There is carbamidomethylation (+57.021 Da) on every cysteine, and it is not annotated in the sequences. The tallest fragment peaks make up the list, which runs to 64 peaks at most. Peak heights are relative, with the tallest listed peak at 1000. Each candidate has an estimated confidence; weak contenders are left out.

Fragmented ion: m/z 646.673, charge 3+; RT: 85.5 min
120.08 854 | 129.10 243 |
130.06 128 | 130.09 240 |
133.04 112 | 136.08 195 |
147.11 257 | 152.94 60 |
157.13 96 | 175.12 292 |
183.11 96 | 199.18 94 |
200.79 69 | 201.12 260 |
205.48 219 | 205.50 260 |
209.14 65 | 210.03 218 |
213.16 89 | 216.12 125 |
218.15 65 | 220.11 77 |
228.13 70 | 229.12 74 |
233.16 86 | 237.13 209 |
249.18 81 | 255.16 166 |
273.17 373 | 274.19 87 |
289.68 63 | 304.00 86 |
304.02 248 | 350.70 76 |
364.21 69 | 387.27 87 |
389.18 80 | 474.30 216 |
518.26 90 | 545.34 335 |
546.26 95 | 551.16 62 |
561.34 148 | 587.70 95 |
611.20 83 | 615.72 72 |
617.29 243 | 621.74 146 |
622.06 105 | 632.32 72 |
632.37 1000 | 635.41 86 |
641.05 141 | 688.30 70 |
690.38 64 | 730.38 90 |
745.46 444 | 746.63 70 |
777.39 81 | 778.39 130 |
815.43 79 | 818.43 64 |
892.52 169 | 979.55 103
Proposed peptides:
1. DLM(ox)GLAINDSFLSASLVR (confidence 99%)
Chemical formula: C84H140N22O28S; Theoretical neutral mass: 1936.9928 Da; Share of listed intensity explained: 45%; Cleavages seen: 13 of 17; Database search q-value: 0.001; From protein: NACHT, LRR and PYD domains-containing protein 2 (NLRP2, Q9NX02); Position in protein: 700-717; Organism: Homo sapiens
Peak labels: y1 (175.12); y2 (274.19); y3 (387.27); y4 (474.30); y5 (545.34); y6 (632.37); y7 (745.46); y8 (892.52); y9 (979.55); b2 (229.12); b5 (546.26); b6 (617.29); b7 (730.38); a2 (201.12); a5 (518.26); internal-LV (213.16); internal-IN (228.13); internal-M(ox)GLA (389.18); imm. F (120.08)

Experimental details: Sample from Homo sapiens. Single-cell label-free proteomics compared human oocytes at the germinal vesicle (immature) stage with metaphase II oocytes matured in vitro or in vivo, to describe protein changes during maturation and heterogeneity of in vitro matured oocytes. Several oocytes were often taken from the same donor. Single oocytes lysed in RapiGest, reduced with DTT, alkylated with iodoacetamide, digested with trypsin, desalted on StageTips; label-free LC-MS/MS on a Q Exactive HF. Peptides were produced with trypsin as the protease. Recorded with HCD fragmentation (instrument: Q Exactive HF).